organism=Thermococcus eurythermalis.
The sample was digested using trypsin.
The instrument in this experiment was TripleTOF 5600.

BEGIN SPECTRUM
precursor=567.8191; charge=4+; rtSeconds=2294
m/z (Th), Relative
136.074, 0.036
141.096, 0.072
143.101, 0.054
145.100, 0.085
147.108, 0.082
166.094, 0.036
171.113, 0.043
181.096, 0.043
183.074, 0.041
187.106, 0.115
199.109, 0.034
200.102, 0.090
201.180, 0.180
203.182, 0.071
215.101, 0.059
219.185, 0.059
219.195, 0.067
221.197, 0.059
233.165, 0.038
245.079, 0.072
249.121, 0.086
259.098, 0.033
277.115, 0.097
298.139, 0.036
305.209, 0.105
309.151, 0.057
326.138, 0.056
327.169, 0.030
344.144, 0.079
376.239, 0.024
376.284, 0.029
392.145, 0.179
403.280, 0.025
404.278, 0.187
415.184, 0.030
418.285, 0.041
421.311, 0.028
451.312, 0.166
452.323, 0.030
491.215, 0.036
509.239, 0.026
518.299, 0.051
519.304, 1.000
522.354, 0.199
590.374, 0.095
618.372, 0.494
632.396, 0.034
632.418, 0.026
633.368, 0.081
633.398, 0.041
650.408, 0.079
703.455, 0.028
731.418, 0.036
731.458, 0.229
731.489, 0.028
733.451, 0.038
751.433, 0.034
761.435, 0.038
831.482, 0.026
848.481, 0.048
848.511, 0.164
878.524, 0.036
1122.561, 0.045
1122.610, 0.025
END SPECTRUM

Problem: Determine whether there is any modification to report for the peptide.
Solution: Yes. Modification entry: an iTRAQ 8-plex tag on the N-terminus and an iTRAQ 8-plex tag on K15.

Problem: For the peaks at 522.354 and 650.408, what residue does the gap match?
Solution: Delta = 128.054; match: glutamine (Q) (residue mass 128.059).

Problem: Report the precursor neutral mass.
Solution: Take the m/z, subtract 1.00728, multiply what remains by 4, and you get 2267.247 Da.

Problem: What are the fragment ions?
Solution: 451.312 = y1, 522.354 = y2, 650.408 = y3, 376.239 = y4^2, 848.511 = y5, 404.278 = b1, 519.304 = b2, 618.372 = b3, 731.458 = b4, 878.524 = b5, 1122.610 = b7, 632.396 = y3-H2O, 733.451 = y4-H2O, 831.482 = y5-NH3, 376.284 = a1, 590.374 = a3, 171.113 = VA internal, 181.096 = PT-H2O internal, 187.106 = DV-CO internal, 199.109 = PT internal, 200.102 = AQ internal, 215.101 = DV internal, 249.121 = FE-CO internal, 277.115 = FE internal, 344.144 = EDV internal, 392.145 = FED internal, 305.209 = intact tag

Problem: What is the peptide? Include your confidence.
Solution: [iTRAQ8plex]-VDVIFEDVAQPTQAK[iTRAQ8plex] (99%)

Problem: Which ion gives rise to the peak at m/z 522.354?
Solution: mz=522.354; ion=y2; description=the last 2 residues (AK), charge 1+

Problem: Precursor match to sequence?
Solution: The calculated value is m/z 567.8228, and the resulting error is -6.6 ppm.

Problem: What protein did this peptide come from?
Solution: Fibrillarin-like rRNA/tRNA 2'-O-methyltransferase (flpA, A0A097QR47), residues 143 to 157.

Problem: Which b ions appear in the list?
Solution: b1, b2, b3, b4, b5 and b7.